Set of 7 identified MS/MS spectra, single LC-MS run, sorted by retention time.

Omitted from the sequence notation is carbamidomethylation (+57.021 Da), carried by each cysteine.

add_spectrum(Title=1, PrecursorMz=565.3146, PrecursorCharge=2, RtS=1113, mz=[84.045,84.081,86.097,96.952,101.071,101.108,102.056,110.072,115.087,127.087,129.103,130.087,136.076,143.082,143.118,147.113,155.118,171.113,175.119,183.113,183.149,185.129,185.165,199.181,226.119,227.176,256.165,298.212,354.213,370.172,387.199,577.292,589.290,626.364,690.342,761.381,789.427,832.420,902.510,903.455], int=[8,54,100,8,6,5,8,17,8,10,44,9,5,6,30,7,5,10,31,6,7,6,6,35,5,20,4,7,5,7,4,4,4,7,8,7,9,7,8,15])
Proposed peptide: LLAAATTTPDR - 0.99
PTMs: none; Molecular formula: C48H84N14O17; Bonds covered: 7 of 10; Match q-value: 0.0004; Order taken from the database: P9-D10
Assigned peaks: 175.12 is y1 | 387.20 is y3 | 589.29 is y5 | 690.34 is y6 | 761.38 is y7 | 832.42 is y8 | 903.46 is y9 | 227.18 is b2 | 298.21 is b3 | 370.17 is y3-NH3 | 199.18 is a2 | 115.09 is internal AA-CO | 143.08 is internal AA | 185.13 is internal LA | 256.17 is internal LAA | 86.10 is imm(L/I)

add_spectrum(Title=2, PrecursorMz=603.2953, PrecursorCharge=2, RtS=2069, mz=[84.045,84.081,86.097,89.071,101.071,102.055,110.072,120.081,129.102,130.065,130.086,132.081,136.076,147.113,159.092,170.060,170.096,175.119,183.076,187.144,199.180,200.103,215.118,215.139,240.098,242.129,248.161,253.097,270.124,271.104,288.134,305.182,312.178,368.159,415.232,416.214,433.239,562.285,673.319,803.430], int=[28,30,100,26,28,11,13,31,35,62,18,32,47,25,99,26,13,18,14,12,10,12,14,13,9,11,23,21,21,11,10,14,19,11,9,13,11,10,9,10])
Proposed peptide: AQGFYIYDTK - 0.90
PTMs: none; Molecular formula: C57H80N12O17; Bonds covered: 3 of 9; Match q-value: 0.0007; Order taken from the database: A1-Q2, G3-D8
Assigned peaks: 147.11 is y1 | 248.16 is y2 | 200.10 is b2 | 129.10 is y1-H2O | 130.09 is y1-NH3 | 183.08 is b2-NH3 | 240.10 is b3-NH3 | 368.16 is internal GFY | 84.05 is imm(Q-NH3) | 84.08 is imm(K-NH3) | 86.10 is imm(L/I) | 101.07 is imm(Q) | 120.08 is imm(F) | 136.08 is imm(Y)

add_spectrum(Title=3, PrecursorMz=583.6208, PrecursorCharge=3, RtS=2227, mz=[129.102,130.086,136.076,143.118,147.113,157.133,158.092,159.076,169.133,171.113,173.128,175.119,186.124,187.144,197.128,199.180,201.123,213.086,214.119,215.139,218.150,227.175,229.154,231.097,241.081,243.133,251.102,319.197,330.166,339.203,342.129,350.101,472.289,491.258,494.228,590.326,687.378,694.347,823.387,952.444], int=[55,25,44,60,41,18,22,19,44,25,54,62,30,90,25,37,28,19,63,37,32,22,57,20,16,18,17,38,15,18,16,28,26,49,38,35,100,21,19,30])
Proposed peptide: DSM[Oxidation]ITEALNAPVSTQR - 0.90
PTMs: oxidation on M3; Molecular formula: C71H121N21O28S; Bonds covered: 5 of 15; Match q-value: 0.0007; Order taken from the database: D1-M3, I4-A10, S13-Q15
Assigned peaks: 175.12 is y1 | 491.26 is y4 | 590.33 is y5 | 687.38 is y6 | 350.10 is b3 | 158.09 is y1-NH3

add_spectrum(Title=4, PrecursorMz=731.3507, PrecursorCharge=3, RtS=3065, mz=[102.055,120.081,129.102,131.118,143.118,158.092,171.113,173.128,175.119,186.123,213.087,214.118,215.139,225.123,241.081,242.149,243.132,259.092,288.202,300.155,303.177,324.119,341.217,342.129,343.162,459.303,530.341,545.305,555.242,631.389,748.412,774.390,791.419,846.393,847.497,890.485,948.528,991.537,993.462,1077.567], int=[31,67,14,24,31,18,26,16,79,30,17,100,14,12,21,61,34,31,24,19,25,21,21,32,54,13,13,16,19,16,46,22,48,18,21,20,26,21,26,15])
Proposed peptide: LQVVNCNGNTVFDGELEAGR - 0.90
PTMs: only the fixed ones; Molecular formula: C91H146N28O33S; Bonds covered: 7 of 19; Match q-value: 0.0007; Order taken from the database: L1-Q2, V4-V11, D13-E15, L16-E17, A18-G19
Assigned peaks: 175.12 is y1 | 303.18 is y3 | 545.31 is y5 | 846.39 is y8 | 993.46 is y9 | 242.15 is b2 | 341.22 is b3 | 158.09 is y1-NH3 | 225.12 is b2-NH3 | 300.16 is internal GEL | 102.06 is imm(E) | 120.08 is imm(F)

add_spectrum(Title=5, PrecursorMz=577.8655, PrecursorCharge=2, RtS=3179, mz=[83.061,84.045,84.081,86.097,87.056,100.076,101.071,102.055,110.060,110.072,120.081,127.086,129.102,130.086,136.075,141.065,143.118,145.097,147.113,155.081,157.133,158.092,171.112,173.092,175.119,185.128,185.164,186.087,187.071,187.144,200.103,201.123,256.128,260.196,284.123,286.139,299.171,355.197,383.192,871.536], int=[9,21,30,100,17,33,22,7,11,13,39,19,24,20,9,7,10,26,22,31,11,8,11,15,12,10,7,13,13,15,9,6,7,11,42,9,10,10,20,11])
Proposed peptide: VAIGQVLLSVR - 0.90
PTMs: none; Molecular formula: C52H95N15O14; Bonds covered: 3 of 10; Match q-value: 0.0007; Order taken from the database: V1-A2, G4-V10
Assigned peaks: 175.12 is y1 | 871.54 is y8 | 171.11 is b2 | 158.09 is y1-NH3 | 143.12 is a2 | 299.17 is internal IGQ | 84.05 is imm(Q-NH3) | 86.10 is imm(L/I) | 101.07 is imm(Q)

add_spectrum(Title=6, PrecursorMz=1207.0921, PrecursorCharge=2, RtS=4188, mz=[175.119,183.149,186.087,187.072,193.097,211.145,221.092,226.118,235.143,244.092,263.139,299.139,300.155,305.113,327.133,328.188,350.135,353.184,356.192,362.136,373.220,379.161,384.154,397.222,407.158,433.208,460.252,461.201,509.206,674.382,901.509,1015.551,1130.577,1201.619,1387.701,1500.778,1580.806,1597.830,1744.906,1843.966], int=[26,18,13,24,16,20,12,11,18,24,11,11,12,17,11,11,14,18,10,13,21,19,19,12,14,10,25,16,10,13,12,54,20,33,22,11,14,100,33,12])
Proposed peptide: GEGYYVFPLWADNGGITLSPTR - 0.99
PTMs: none; Molecular formula: C112H161N27O33; Bonds covered: 16 of 21; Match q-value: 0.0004; Order taken from the database: G1-E2, G14-I16, T17-L18, P20-T21
Assigned peaks: 175.12 is y1 | 373.22 is y3 | 460.25 is y4 | 674.38 is y6 | 901.51 is y9 | 1015.55 is y10 | 1130.58 is y11 | 1201.62 is y12 | 1387.70 is y13 | 1500.78 is y14 | 1597.83 is y15 | 1744.91 is y16 | 1843.97 is y17 | 187.07 is b2 | 244.09 is b3 | 407.16 is b4 | 356.19 is y3-NH3 | 1580.81 is y15-NH3 | 379.16 is a4 | 183.15 is internal PL-CO | 193.10 is internal GY-CO | 211.15 is internal PL | 221.09 is internal GY | 235.14 is internal YV-CO | 263.14 is internal YV | 299.14 is internal YY-CO | 327.13 is internal YY | 350.14 is internal EGY | 384.15 is internal GYY | 397.22 is internal PLW

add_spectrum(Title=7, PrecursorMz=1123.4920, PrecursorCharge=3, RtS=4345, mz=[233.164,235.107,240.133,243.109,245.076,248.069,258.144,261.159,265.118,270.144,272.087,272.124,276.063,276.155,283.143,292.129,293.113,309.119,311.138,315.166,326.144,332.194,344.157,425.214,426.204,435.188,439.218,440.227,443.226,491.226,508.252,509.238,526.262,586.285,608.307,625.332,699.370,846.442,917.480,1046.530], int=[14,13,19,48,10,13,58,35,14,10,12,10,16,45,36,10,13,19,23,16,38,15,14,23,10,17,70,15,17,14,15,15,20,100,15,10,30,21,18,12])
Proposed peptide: SLNQTVFGSYGVDCSFDTDNDEAFIFYEK - 0.90
PTMs: only the fixed ones; Molecular formula: C150H210N34O53S; Bonds covered: 9 of 28; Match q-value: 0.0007; Order taken from the database: S1-N3, T5-D21, E28-K29
Assigned peaks: 276.16 is y2 | 439.22 is y3 | 586.29 is y4 | 699.37 is y5 | 846.44 is y6 | 917.48 is y7 | 1046.53 is y8 | 315.17 is b3 | 443.23 is b4 | 258.14 is y2-H2O | 425.21 is b4-H2O | 526.26 is b5-H2O | 625.33 is b6-H2O | 233.16 is internal FI-CO | 235.11 is internal SF | 243.11 is internal NQ | 245.08 is internal DE | 248.07 is internal CS | 261.16 is internal FI | 265.12 is internal YE-CO | 272.12 is internal GVD | 276.06 is internal DC | 283.14 is internal FY-CO | 292.13 is internal FGS | 293.11 is internal YE | 311.14 is internal FY | 326.14 is internal NQT-H2O | 332.19 is internal AFI | 344.16 is internal NQT | 435.19 is internal YGVD

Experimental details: Protease used: trypsin. Fragmentation by HCD.